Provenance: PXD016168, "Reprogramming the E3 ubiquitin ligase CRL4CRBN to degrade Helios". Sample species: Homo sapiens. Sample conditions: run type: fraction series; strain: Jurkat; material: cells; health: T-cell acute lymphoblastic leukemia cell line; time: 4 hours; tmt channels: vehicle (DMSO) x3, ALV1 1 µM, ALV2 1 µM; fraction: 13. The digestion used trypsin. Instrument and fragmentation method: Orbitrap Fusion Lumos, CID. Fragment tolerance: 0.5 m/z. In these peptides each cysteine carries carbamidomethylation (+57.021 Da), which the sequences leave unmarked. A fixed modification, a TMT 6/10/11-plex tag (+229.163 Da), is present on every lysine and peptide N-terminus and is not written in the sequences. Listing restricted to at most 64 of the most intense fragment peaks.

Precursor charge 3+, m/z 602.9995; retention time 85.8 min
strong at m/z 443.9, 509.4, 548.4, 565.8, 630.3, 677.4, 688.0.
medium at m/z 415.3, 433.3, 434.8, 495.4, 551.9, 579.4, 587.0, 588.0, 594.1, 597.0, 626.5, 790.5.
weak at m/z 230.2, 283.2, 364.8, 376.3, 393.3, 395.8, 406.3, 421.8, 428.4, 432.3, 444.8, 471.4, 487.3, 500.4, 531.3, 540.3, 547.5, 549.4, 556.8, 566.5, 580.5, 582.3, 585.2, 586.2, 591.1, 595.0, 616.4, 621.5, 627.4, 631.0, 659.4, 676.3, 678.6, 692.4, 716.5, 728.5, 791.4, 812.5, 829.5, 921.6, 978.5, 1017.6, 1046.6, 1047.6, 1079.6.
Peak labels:
- 565.8: b8++
- 509.4: b7++
- 677.4: y4
- 630.3: b9++
- 688.0: b10++
- 548.4: y3
- 443.9: b6++
- 433.3: y2
- 790.5: y5
- 597.0: precursor-H2O+++
- 415.3: b5++ or y2-H2O
- 434.8: b6-H2O++
- 978.5: y7
- 659.4: y4-H2O
- 621.5: b9-H2O++
- 364.8: b4++
- 716.5: b11++
- 678.6: y4 iso1
- 376.3: y1
- 728.5: b4
- 1017.6: b7
- 283.2: b3++
- 791.4: y5 iso1
- 1079.6: y8
- 540.3: y8++
- 549.4: y3 iso1
- 921.6: y6
- 547.5: b3-H2O
- 428.4: b2
- 556.8: b8-H2O++
- 829.5: b5
- 395.8: y5++
Proposed peptides:
#1 VVHYTGMLEDGK [high]
Modifications: only the fixed ones
Chemical formula: C75[13C]8H133N17[15N]2O23S
Calculated monoisotopic mass: 1805.9752 Da
Matched intensity: 75%
Bond coverage: 10 of 11
Taxon: Homo sapiens
Neutral mass: 1805.977 Da